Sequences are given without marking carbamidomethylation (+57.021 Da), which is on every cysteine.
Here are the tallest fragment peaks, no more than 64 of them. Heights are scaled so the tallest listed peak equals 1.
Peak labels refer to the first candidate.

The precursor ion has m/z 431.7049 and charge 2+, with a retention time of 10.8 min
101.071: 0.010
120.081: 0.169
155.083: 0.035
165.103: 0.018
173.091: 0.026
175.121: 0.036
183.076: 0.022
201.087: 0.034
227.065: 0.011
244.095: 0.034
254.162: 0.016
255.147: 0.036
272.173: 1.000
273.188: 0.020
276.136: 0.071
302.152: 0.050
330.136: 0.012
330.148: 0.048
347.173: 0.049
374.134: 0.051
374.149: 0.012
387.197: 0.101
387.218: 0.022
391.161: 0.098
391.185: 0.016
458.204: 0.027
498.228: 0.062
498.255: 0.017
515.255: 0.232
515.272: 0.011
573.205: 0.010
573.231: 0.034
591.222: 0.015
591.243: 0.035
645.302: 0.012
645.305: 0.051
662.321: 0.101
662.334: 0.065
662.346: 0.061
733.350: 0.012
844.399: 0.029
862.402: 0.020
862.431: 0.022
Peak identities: 101.071: imm. Q | 120.081: imm. F | 173.091: a2 | 175.121: y1 | 183.076: b2-H2O | 201.087: b2 | 254.162: y2-H2O | 255.147: y2-NH3 | 272.173: y2 | 276.136: internal FQ | 330.148: b3-H2O | 347.173: internal AFQ | 387.197: y3 | 391.161: internal FQD | 458.204: b4-H2O | 498.228: y4-NH3 | 515.255: y4 | 573.231: b5-H2O | 591.243: b5 | 645.302: y5-NH3 | 662.321: y5 | 733.350: y6 | 862.402: precursor
Shortlist:
1. EAFQDPR	almost certain
PTMs: none
Molecular formula: C37H55N11O13
Monoisotopic mass: 861.3981 Da
Precursor error: -3.3 ppm
Intensity explained: 80%
Backbone bonds with an ion: 6 of 6
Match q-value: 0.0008
Precursor neutral mass: 861.395 Da
Order not shown by the fragments: none

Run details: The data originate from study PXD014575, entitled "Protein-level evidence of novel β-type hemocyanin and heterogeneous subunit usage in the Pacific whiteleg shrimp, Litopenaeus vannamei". The sample material stems from Penaeus vannamei. Experimental condition: material: hemolymph. Protein cleavage by trypsin. Mass spectrometer: TripleTOF 5600.